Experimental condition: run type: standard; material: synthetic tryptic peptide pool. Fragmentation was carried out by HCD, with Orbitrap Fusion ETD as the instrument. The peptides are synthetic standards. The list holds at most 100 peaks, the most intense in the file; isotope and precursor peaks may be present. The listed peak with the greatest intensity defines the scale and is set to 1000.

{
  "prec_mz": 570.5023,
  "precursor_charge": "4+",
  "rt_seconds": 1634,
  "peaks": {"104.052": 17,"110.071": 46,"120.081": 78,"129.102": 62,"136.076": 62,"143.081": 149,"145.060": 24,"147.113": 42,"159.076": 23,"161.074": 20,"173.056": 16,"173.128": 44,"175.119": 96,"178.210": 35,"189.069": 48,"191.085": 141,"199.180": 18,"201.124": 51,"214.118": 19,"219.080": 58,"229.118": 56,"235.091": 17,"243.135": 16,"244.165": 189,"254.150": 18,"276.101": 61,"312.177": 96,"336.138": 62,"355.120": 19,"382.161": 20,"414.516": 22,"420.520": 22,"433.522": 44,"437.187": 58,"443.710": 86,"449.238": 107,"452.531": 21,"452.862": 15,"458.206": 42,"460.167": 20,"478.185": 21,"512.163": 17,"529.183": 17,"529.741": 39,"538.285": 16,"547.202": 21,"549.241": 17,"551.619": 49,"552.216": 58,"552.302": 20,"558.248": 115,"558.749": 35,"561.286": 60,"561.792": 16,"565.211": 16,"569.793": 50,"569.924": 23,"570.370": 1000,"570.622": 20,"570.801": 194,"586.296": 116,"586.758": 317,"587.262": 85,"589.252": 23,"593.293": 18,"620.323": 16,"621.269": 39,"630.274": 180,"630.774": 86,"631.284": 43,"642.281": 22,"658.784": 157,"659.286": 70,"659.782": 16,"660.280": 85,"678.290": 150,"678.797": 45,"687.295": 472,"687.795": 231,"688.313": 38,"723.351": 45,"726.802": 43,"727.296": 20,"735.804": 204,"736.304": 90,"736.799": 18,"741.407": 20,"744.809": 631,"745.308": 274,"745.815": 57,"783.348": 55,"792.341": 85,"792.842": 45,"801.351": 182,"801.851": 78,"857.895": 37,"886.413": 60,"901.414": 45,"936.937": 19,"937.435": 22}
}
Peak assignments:
mz,ion
175.12,y1 +R
312.18,y2 +H
449.24,y3 +H
586.30,y4 +H
723.35,y5 +H
886.41,y6 +Y
443.71,y6++
529.74,y8++ +GD
558.25,y9++ +G
586.76,y10++ +G
630.27,y11++ +S
420.52,y11+++
658.78,y12++ +G
687.30,y13++ +G
744.81,y14++ +D
801.35,y15++ +L
857.90,y16++ +L
901.41,y17++ +S
936.94,y18++ +A
219.08,b2 +SM
276.10,b3 +G
478.19,b5 +MA
565.21,b6 +S
678.29,b7 +L
549.24,y9-H2O++
621.27,y11-H2O++
735.80,y14-H2O++
792.34,y15-H2O++
460.17,b5-H2O
547.20,b6-H2O
660.28,b7-H2O
191.09,a2
145.06,internal GS
159.08,internal AS
161.07,internal MG-CO
173.06,internal DG
173.13,internal SL-CO
189.07,internal MG
201.12,internal SL
229.12,internal LD
104.05,imm M
110.07,imm H
136.08,imm Y
558.75,y9++ iso1
587.26,y10++ iso1
630.77,y11++ iso1
631.28,y11++ iso2
659.29,y12++ iso1
659.78,y12++ iso2
687.80,y13++ iso1
736.30,y14-H2O++ iso1
736.80,y14-H2O++ iso2
745.31,y14++ iso1
745.82,y14++ iso2
792.84,y15-H2O++ iso1
801.85,y15++ iso1
937.44,y18++ iso1
Proposed peptide: SMGMASLLDGGSGGGDYHHHHR
Posterior probability: 0.99
Modified residues: none; Molecular formula: C93H139N33O31S2; Bonds covered: 19 of 21; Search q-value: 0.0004